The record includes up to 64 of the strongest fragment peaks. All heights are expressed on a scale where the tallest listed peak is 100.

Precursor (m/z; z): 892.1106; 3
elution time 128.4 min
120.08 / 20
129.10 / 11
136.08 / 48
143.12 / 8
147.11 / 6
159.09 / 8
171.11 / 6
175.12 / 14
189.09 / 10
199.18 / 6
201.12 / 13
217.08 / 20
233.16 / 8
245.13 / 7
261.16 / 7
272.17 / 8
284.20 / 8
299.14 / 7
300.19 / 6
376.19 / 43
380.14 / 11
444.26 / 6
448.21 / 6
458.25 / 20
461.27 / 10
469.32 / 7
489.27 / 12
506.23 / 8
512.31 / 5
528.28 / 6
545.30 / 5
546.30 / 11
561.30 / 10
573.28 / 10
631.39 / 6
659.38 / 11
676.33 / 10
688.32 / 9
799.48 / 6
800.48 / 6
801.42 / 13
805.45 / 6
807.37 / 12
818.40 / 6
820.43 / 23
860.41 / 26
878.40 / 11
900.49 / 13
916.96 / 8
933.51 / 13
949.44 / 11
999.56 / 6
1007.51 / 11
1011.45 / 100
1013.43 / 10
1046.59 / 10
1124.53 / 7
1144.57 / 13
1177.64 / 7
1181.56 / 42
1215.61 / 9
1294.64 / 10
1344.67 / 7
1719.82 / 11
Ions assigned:
  175.12 y1 +R
  545.30 y5
  805.45 y7 +LF
  1007.51 y9 +SD
  1144.57 y10 +H
  1215.61 y11 +A
  1344.67 y12 +E
  1719.82 y15 +PFM
  860.41 y15++
  916.96 y16++ +L
  217.08 b2 +SE
  380.14 b3 +Y
  528.28 y5-NH3
  189.09 a2
  300.19 SIV internal
  120.08 F immonium
  136.08 Y immonium
Leading candidate: SEYYSIVLPFMEAHSDLFSPSVR [very likely, 90%]
Mods: none
Calculated mass: 2673.2785 Da
Mass error: +11.8 ppm
Matched intensity: 28%
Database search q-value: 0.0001
Source protein: N-lysine methyltransferase SETD6 (Setd6, Q9CWY3)
Residues: 186-208
Organism: Mus musculus
Observed mass: 2673.310 Da
Looks chimeric with: IFDLIGLPPEDDWPR, 2+, precursor 891.95. Ions: b2 261.16, y2 272.17, b3 376.19, y3 458.25, b4 489.27, y4 573.28, y8 1011.45, y9 1124.53, y10 1181.56, y11 1294.64

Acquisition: Sampled organism(s): Mus musculus. The digesting enzyme was trypsin. Mass spectrometer Orbitrap Exploris 480, fragmentation HCD.